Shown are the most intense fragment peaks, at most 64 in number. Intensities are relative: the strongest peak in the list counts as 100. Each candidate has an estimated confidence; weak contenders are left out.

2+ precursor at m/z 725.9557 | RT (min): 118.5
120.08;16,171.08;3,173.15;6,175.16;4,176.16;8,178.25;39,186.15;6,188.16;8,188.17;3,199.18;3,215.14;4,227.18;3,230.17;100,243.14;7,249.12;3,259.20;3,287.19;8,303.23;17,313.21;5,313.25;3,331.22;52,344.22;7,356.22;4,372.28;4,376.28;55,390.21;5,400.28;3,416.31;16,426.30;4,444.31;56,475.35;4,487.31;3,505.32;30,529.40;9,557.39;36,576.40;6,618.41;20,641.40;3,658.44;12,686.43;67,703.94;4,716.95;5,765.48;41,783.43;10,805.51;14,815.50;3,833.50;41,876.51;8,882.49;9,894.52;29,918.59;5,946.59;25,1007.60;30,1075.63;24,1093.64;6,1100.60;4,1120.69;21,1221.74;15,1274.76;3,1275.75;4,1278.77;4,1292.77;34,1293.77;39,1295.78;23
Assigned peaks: 376.28 (y1 +K(tmt)) | 505.32 (y2 +E) | 618.41 (y3 +L) | 765.48 (y4 +F) | 894.52 (y5 +E) | 1007.60 (y6 +L) | 1120.69 (y7 +L) | 331.22 (b1 +(tmt)-T) | 444.31 (b2 +L) | 557.39 (b3 +L) | 686.43 (b4 +E) | 833.50 (b5 +F) | 946.59 (b6 +L) | 1075.63 (b7 +E) | 487.31 (y2-H2O) | 876.51 (y5-H2O) | 426.30 (b2-H2O) | 815.50 (b5-H2O) | 303.23 (a1) | 416.31 (a2) | 529.40 (a3) | 658.44 (a4) | 805.51 (a5) | 918.59 (a6) | 716.95 (prec-H2O++) | 199.18 (int(LL-CO)) | 215.14 (int(LE-CO)) | 227.18 (int(LL)) | 243.14 (int(LE)) | 356.22 (int(LLE)) | 390.21 (int(LEF)) | 120.08 (immonium F) | 230.17 (tag ion)
What it could be:
#1 (tmt)-TLLEFLEK(tmt) (0.99)
PTMs: a TMT 6/10/11-plex tag on the N-terminus and a TMT 6/10/11-plex tag on K8 | Elemental formula: C63[13C]8H117N11[15N]2O18 | Precursor error: +8.3 ppm | Share of listed intensity explained: 73% | Cleavages seen: 7 of 7 | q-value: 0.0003 | Source protein: Type I-B CRISPR-associated protein Cas8b/Csh1 (Dhaf_3939, B8FSG5) | Position in protein: 630-637 | Taxon: Desulfitobacterium hafniense | Measured neutral mass: 1449.897 Da | Residues the ladder does not order: none

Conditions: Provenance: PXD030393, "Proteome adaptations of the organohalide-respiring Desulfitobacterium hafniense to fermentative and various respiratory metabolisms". Organism(s): Desulfitobacterium hafniense DCB-2. Recorded for this sample: strain: DCB-2; material: cells; extract: OFF-Gel peptide fraction; fraction: 02. Proteolysis: trypsin. Instrument = Orbitrap Fusion Lumos; fragmentation = HCD.